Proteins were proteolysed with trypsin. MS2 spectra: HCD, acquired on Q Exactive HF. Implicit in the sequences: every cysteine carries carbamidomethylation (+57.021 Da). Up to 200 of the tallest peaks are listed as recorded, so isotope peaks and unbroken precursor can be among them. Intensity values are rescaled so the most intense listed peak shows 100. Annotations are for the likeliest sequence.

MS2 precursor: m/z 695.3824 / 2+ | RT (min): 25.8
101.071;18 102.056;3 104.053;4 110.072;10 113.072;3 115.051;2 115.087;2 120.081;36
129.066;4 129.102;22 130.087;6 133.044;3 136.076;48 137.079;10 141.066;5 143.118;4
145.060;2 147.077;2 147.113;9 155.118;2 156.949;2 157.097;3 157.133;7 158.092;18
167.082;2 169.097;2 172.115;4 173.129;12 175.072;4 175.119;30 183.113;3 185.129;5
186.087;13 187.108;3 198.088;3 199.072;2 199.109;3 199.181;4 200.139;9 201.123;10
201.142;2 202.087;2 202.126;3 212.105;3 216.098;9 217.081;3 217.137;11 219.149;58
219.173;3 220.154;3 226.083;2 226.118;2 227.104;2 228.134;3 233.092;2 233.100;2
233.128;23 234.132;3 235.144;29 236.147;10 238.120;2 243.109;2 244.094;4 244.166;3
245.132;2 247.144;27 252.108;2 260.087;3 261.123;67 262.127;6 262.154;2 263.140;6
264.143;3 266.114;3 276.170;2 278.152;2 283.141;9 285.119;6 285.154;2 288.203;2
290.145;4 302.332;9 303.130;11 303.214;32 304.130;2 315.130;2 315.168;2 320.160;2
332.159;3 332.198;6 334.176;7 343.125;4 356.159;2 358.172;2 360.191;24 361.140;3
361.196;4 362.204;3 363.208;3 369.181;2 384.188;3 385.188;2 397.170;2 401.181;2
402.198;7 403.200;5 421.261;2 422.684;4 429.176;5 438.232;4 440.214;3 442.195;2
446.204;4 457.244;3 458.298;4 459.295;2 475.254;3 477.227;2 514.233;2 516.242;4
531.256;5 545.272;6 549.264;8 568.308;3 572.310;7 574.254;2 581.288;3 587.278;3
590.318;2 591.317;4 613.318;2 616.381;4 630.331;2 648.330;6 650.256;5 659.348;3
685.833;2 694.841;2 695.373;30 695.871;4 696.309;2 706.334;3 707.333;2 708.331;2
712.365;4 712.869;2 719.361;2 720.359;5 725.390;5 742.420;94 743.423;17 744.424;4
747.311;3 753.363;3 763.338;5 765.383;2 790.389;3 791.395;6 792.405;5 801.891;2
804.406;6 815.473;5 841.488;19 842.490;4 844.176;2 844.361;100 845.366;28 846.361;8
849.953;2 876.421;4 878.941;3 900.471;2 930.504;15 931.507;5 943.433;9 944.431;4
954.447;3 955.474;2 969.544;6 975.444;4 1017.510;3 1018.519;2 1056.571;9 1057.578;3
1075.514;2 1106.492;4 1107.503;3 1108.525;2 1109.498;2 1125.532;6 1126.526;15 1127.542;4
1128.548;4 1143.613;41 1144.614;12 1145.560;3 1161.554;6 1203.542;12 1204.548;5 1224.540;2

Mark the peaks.
175.119	y1 +R
303.214	y2 +K
742.420	y6
841.488	y7 +V
969.544	y8 +Q
1056.571	y9 +S
1143.613	y10 +S
572.310	y10++
247.144	b2 +FV
334.176	b3 +S
549.264	b5 +SQ
648.330	b6 +V
158.092	y1-NH3
725.390	y6-NH3
531.256	b5-H2O
630.331	b6-H2O
219.149	a2
695.373	prec++
285.119	SSQ-H2O internal
303.130	SSQ internal
315.168	SQV internal
402.198	VSSQ internal
440.214	PNLD internal
568.308	PNLDK internal
101.071	Q immonium
120.081	F immonium
220.154	a2 M+1
304.130	SSQ internal M+1
695.871	prec++ M+1
743.423	y6 M+1
744.424	y6 M+2
842.490	y7 M+1
1057.578	y9 M+1
1144.614	y10 M+1

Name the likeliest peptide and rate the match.
FVSSQVPNLDKR, probability 90%
Further peaks fit a co-eluting peptide: YVGNYAELDSQK (2+, m/z 693.83): y1 147.113, b2 263.140, b3 320.160, y3 362.204, y4 477.227, y5 590.318, y6 719.361, y7 790.389